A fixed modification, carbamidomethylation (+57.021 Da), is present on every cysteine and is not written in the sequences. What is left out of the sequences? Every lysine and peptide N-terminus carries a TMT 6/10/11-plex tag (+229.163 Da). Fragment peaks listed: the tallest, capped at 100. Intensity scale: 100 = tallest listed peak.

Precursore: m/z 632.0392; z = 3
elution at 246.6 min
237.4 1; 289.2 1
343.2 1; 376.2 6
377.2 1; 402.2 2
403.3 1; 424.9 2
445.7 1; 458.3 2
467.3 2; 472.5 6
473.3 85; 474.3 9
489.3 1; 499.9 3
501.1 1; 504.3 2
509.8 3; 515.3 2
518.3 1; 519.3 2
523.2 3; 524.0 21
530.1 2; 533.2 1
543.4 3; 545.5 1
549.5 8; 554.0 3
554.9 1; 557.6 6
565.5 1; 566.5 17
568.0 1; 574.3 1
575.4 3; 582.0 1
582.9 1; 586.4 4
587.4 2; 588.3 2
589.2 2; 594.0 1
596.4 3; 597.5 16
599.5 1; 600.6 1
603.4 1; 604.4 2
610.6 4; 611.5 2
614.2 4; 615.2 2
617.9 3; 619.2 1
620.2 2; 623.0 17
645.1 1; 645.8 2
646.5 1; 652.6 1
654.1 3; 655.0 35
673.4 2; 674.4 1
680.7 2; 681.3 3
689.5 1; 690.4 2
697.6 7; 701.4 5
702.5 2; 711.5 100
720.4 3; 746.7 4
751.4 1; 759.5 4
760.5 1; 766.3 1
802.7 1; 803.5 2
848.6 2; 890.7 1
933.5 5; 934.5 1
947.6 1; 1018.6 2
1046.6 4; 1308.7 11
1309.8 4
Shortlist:
* LSIFDQLFDIPK | 99%
Modifications: only the fixed ones
Formula: C85[13C]8H146N16[15N]2O23
Explained intensity: 63%
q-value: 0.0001
Peak assignments: 376.2 = y1 | 377.2 = y1 iso1 | 473.3 = y2 | 474.3 = y2 iso1 | 524.0 = b7++ | 543.4 = b3 | 586.4 = y3 | 587.4 = y3 iso1 | 597.5 = b8++ | 655.0 = b9++ | 690.4 = b4 | 701.4 = y4 | 711.5 = b10++ | 848.6 = y5 | 933.5 = b6 | 934.5 = b6 iso1 | 1046.6 = b7 | 1308.7 = b9 | 1309.8 = b9 iso1

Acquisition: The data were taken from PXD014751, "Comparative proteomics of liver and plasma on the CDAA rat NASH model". Taxonomy: Rattus norvegicus. Sample details: strain: Han Wistar (RjHan:WI); time: 12 weeks on diet; diet: CDAA and CSAA animals mixed in one TMT plex. Protease for the digest: trypsin. MS2 spectra: CID, acquired on Orbitrap Fusion Lumos. MS2 resolution: low (0.5 m/z tolerance).